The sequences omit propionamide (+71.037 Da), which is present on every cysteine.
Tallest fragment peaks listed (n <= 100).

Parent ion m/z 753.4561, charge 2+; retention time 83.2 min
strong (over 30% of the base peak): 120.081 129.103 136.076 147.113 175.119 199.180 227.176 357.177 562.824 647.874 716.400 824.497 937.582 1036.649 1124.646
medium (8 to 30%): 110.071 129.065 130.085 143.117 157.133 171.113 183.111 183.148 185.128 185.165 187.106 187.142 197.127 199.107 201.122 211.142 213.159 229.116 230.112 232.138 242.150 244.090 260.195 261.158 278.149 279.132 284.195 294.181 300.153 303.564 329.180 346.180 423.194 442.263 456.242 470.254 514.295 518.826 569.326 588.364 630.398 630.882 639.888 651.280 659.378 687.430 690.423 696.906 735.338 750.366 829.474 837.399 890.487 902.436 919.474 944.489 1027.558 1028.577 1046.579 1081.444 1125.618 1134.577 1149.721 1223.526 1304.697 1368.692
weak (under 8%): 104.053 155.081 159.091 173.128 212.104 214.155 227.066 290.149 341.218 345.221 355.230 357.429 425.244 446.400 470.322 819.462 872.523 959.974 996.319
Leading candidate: LDQIVIHVGALSLK (high, 99%)
Mods: none
Calculated monoisotopic mass: 1504.8977 Da
Precursor error: -0.0 ppm
Share of listed intensity explained: 39%
Backbone bonds with an ion: 11 of 13
Species: Bos taurus
Assignments:
110.071  imm. H
129.103  y1-H2O
130.085  y1-NH3
147.113  y1
201.122  a2
229.116  b2
242.150  int. GAL
260.195  y2
329.180  a3
341.218  int. QIV
357.177  b3
442.263  a4
456.242  int. DQIV
470.254  b4
518.826  y10++
569.326  b5
588.364  y6
630.398  y12-H2O++
630.882  y12-NH3++
687.430  y7
696.906  y13++
819.462  b7
824.497  y8
937.582  y9
1028.577  b10-H2O
1036.649  y10
1046.579  b10
1149.721  y11

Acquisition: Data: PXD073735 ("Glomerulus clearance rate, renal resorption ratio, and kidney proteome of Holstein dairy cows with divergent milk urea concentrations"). Sample origin: Bos taurus. Conditions of this sample: strain: German Holstein; material: kidney cortex and medulla; medium: total mixed ration, 15% crude protein. Protein cleavage by trypsin. Instrument used: Q Exactive HF.